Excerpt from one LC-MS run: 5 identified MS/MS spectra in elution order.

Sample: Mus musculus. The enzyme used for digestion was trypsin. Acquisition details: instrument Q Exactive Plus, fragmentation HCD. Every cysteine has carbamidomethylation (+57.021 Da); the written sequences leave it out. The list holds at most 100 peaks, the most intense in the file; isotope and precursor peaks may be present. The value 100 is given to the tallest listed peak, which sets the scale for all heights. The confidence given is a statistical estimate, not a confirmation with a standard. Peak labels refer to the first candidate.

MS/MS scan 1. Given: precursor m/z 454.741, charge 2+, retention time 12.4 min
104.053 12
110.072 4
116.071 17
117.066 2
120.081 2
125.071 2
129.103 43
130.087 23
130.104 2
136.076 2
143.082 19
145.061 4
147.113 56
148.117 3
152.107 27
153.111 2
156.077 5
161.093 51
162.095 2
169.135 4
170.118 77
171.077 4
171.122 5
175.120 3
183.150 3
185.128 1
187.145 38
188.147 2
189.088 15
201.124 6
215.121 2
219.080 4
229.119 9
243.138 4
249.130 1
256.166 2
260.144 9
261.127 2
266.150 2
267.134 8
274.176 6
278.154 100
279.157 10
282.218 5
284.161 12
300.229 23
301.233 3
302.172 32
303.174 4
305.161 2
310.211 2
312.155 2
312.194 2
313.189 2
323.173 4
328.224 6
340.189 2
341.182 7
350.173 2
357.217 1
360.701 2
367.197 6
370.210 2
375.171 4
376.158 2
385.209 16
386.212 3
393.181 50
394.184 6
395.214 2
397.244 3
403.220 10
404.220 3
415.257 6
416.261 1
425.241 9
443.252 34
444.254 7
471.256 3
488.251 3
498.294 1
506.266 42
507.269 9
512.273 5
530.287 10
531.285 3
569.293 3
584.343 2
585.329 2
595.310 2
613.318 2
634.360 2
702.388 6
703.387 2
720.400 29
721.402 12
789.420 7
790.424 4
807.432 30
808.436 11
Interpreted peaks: 147.113 is y1 +K, 278.154 is y2 +M, 393.181 is y3 +D, 506.266 is y4 +I, 720.400 is y5 +K[+86.0368], 360.701 is y5(2+), 807.432 is y6 +S, 189.088 is b2 +TS, 403.220 is b3 +K[+86.0368], 129.103 is y1-18, 130.087 is y1-17, 260.144 is y2-18, 261.127 is y2-17, 375.171 is y3-18, 376.158 is y3-17, 488.251 is y4-18, 702.388 is y5-18, 789.420 is y6-18, 395.214 is y6-18(2+), 171.077 is b2-18, 385.209 is b3-18, 498.294 is b4-18, 613.318 is b5-18, 161.093 is a2, 201.124 is ID-28 internal, 229.119 is ID internal, 274.176 is SK[+86.0368]-28 internal, 284.161 is SK[+86.0368]-18 internal, 300.229 is K[+86.0368]I-28 internal, 302.172 is SK[+86.0368] internal, 328.224 is K[+86.0368]I internal, 397.244 is SK[+86.0368]I-18 internal, 415.257 is SK[+86.0368]I internal, 443.252 is K[+86.0368]ID internal, 530.287 is SK[+86.0368]ID internal, 104.053 is imm M, 148.117 is y1+i, 162.095 is a2+i, 279.157 is y2+i, 301.233 is K[+86.0368]I-28 internal+i, 303.174 is SK[+86.0368] internal+i, 386.212 is b3-18+i, 394.184 is y3+i, 404.220 is b3+i, 416.261 is SK[+86.0368]I internal+i, 444.254 is K[+86.0368]ID internal+i, 507.269 is y4+i, 531.285 is SK[+86.0368]ID internal+i, 703.387 is y5-18+i, 721.402 is y5+i, 790.424 is y6-18+i, 808.436 is y6+i
Proposed peptide: TSK[+86.0368]IDMK, 0.90
Mods: hydroxyisobutyrylation on K3; Elemental formula: C38H69N9O14S

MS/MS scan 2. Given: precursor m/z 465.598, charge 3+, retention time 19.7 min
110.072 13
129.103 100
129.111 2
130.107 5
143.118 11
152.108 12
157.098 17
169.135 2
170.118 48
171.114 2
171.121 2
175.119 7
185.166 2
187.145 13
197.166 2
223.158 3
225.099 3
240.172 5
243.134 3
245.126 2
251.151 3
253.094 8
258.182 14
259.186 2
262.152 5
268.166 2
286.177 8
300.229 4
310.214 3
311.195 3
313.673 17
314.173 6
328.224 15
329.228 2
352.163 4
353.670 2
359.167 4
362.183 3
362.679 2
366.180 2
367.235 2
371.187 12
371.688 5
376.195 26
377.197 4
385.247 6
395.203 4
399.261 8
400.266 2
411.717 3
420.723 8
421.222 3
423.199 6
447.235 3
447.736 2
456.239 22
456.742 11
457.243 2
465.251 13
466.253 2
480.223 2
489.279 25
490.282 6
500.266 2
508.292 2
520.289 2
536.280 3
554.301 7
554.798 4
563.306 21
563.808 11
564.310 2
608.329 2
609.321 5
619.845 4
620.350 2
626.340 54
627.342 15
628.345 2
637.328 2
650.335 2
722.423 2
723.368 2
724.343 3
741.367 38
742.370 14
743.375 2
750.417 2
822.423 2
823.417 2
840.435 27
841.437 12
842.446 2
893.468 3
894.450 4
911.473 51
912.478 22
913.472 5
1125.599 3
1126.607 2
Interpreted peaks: 175.119 is y1 +R, 262.152 is y2 +S, 376.195 is y3 +N, 489.279 is y4 +I, 626.340 is y5 +H, 313.673 is y5(2+), 741.367 is y6 +D, 371.187 is y6(2+), 840.435 is y7 +V, 420.723 is y7(2+), 911.473 is y8 +A, 456.239 is y8(2+), 1125.599 is y9 +K[+86.0368], 563.306 is y9(2+), 619.845 is y10(2+) +L, 157.098 is b2 +GV, 245.126 is y2-17, 359.167 is y3-17, 608.329 is y5-18, 724.343 is y6-17, 362.183 is y6-18(2+), 822.423 is y7-18, 411.717 is y7-18(2+), 893.468 is y8-18, 894.450 is y8-17, 447.235 is y8-18(2+), 554.301 is y9-18(2+), 129.103 is a2, 143.118 is AV-28 internal, 171.114 is AV internal, 223.158 is HI-28 internal, 225.099 is DH-28 internal, 251.151 is HI internal, 253.094 is DH internal, 258.182 is K[+86.0368]A-28 internal, 286.177 is K[+86.0368]A internal, 300.229 is LK[+86.0368]-28 internal, 328.224 is LK[+86.0368] internal, 352.163 is VDH internal, 366.180 is DHI internal, 385.247 is K[+86.0368]AV internal, 399.261 is LK[+86.0368]A internal, 423.199 is AVDH internal, 480.223 is DHIN internal, 110.072 is imm H, 130.107 is a2+i, 259.186 is K[+86.0368]A-28 internal+i, 314.173 is y5(2+)+i, 329.228 is LK[+86.0368] internal+i, 371.688 is y6(2+)+i, 377.197 is y3+i, 400.266 is LK[+86.0368]A internal+i, 421.222 is y7(2+)+i, 447.736 is y8-18(2+)+i, 456.742 is y8(2+)+i, 457.243 is y8(2+)+2i, 490.282 is y4+i, 554.798 is y9-18(2+)+i, 563.808 is y9(2+)+i, 564.310 is y9(2+)+2i, 620.350 is y10(2+)+i, 627.342 is y5+i, 628.345 is y5+2i, 742.370 is y6+i, 743.375 is y6+2i, 841.437 is y7+i, 842.446 is y7+2i, 912.478 is y8+i, 1126.607 is y9+i
Proposed peptide: GVLK[+86.0368]AVDHINSR, 0.90
Mods: hydroxyisobutyrylation on K4; Elemental formula: C60H103N19O19; Taxon: Mus musculus

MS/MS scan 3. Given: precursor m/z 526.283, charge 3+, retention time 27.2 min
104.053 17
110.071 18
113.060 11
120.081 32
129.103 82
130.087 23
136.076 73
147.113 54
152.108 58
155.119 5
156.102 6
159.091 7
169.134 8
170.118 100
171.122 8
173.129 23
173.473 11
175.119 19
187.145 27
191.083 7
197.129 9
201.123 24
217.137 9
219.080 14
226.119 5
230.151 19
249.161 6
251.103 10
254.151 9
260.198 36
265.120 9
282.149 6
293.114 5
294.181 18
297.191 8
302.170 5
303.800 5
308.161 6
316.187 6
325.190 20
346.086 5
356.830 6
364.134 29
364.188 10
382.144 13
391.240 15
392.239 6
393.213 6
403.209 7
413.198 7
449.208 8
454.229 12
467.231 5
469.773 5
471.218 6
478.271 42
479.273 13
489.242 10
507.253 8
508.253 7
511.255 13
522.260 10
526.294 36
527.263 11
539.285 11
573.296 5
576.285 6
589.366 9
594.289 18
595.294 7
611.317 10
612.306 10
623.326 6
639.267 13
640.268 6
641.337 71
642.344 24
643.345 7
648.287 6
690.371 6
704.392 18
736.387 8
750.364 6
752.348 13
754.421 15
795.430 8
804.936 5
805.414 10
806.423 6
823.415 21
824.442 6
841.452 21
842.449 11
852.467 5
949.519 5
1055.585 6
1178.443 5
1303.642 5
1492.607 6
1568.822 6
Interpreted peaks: 147.113 is y1 +K, 260.198 is y2 +I, 391.240 is y3 +M, 478.271 is y4 +S, 641.337 is y5 +Y, 754.421 is y6 +L, 841.452 is y7 +S, 1055.585 is y8 +K[+86.0368], 230.151 is b2 +TK, 393.213 is b3 +Y, 522.260 is b4 +E, 736.387 is b5 +K[+86.0368], 823.415 is b6 +S, 129.103 is y1-18, 130.087 is y1-17, 623.326 is y5-18, 805.414 is b6-18, 403.209 is b6-18(2+), 795.430 is a6, 364.134 is YSM-18 internal, 364.188 is SLY internal, 382.144 is YSM internal, 104.053 is imm M, 136.076 is imm Y, 479.273 is y4+i, 642.344 is y5+i, 643.345 is y5+2i, 806.423 is b6-18+i, 842.449 is y7+i
Proposed peptide: TKYEK[+86.0368]SLYSMIK, 0.90
Mods: hydroxyisobutyrylation on K5; Elemental formula: C72H117N15O22S

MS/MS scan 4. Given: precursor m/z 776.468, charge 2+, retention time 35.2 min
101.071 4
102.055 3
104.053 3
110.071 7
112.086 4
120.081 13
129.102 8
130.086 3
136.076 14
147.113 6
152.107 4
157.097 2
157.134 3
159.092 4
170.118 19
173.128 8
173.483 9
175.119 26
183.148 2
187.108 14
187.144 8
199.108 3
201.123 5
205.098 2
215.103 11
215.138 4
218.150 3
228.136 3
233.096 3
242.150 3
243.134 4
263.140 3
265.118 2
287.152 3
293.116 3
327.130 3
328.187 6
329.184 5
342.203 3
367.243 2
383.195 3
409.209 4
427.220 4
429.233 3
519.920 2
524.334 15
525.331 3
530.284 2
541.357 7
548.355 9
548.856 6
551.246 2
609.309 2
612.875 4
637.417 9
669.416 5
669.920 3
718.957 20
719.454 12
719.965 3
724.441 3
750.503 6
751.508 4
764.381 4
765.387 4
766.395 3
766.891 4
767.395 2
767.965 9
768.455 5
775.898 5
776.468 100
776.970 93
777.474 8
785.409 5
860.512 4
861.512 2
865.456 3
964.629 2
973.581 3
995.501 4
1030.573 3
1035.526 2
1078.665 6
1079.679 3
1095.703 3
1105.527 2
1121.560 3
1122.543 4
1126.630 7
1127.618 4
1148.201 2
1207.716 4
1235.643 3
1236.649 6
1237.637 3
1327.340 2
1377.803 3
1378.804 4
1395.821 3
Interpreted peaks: 175.119 is y1 +R, 541.357 is y4 +PLR, 1095.703 is y8, 548.355 is y8(2+), 612.875 is y9(2+) +E, 669.416 is y10(2+) +L, 718.957 is y11(2+) +V, 215.103 is b2 +DV, 328.187 is b3 +L, 785.409 is b6 +ENK[+86.0368], 1377.803 is b11, 524.334 is y4-17, 637.417 is y5-17, 750.503 is y6-17, 964.629 is y7-17, 1078.665 is y8-17, 1207.716 is y9-17, 187.108 is a2, 767.965 is precursor-17(2+), 776.468 is precursor(2+), 342.203 is VLE internal, 367.243 is PLR internal, 102.055 is imm E, 112.086 is imm R-17, 548.856 is y8(2+)+i, 669.920 is y10(2+)+i, 719.454 is y11(2+)+i, 751.508 is y6-17+i, 776.970 is precursor(2+)+i, 777.474 is precursor(2+)+2i, 1378.804 is b11+i
Proposed peptide: DVLENK[+86.0368]LLPLRR, 0.90
Mods: hydroxyisobutyrylation on K6; Elemental formula: C69H122N20O20

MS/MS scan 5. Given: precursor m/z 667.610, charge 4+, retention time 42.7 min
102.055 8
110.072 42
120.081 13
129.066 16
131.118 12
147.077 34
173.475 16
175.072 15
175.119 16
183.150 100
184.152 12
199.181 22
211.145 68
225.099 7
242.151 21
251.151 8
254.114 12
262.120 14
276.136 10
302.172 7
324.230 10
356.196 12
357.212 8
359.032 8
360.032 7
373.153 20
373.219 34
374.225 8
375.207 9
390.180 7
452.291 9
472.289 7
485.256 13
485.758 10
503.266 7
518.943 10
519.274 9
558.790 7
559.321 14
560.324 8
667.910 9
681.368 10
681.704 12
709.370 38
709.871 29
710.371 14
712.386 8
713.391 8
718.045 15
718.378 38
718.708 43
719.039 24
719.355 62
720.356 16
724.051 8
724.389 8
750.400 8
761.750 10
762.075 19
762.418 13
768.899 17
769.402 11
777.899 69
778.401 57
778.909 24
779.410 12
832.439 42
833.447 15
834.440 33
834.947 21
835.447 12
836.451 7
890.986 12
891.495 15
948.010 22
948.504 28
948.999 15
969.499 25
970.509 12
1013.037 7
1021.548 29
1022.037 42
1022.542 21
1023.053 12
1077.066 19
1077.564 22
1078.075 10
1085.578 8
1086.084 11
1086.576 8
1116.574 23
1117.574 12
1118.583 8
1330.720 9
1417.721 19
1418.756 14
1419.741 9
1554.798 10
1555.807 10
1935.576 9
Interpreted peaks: 175.119 is y1 +R, 373.219 is y3 +PT, 472.289 is y4 +V, 559.321 is y5 +S, 719.355 is y6 +C, 832.439 is y7 +L, 969.499 is y8 +H, 485.256 is y8(2+), 1116.574 is y9 +F, 558.790 is y9(2+), 1330.720 is y10 +K[+86.0368], 1417.721 is y11 +S, 709.370 is y11(2+), 1554.798 is y12 +H, 777.899 is y12(2+), 518.943 is y12(3+), 834.440 is y13(2+) +L, 890.986 is y14(2+) +L, 948.010 is y15(2+) +N, 1021.548 is y16(2+) +F, 681.368 is y16(3+), 1085.578 is y17(2+) +Q, 724.051 is y17(3+), 761.750 is y18(3+) +I, 175.072 is b2 +SS, 356.196 is y3-17, 768.899 is y12-18(2+), 1013.037 is y16-17(2+), 1077.066 is y17-17(2+), 254.114 is b3-18, 147.077 is a2, 183.150 is PL-28 internal, 211.145 is PL internal, 225.099 is HS internal, 242.151 is IQ internal, 251.151 is LH internal, 262.120 is FN internal, 276.136 is QF internal, 302.172 is SK[+86.0368] internal, 324.230 is PLI internal, 375.207 is FNL internal, 390.180 is QFN internal, 452.291 is PLIQ internal, 503.266 is IQFN internal, 110.072 is imm H, 120.081 is imm F, 184.152 is PL-28 internal+i, 374.225 is y3+i, 485.758 is y8(2+)+i, 519.274 is y12(3+)+i, 560.324 is y5+i, 681.704 is y16(3+)+i, 709.871 is y11(2+)+i, 710.371 is y11(2+)+2i, 720.356 is y6+i, 724.389 is y17(3+)+i, 769.402 is y12-18(2+)+i, 778.401 is y12(2+)+i, 778.909 is y12(2+)+2i, 779.410 is y12(2+)+3i, 833.447 is y7+i, 834.947 is y13(2+)+i, 835.447 is y13(2+)+2i, 891.495 is y14(2+)+i, 948.504 is y15(2+)+i, 948.999 is y15(2+)+2i, 970.509 is y8+i, 1077.564 is y17-17(2+)+i, 1078.075 is y17-17(2+)+2i, 1086.084 is y17(2+)+i, 1117.574 is y9+i, 1118.583 is y9+2i, 1555.807 is y12+i
Proposed peptide: SSPLIQFNLLHSK[+86.0368]FHLCSVPTR, 0.90
Mods: hydroxyisobutyrylation on K13; Elemental formula: C121H191N33O33S; Taxon: Mus musculus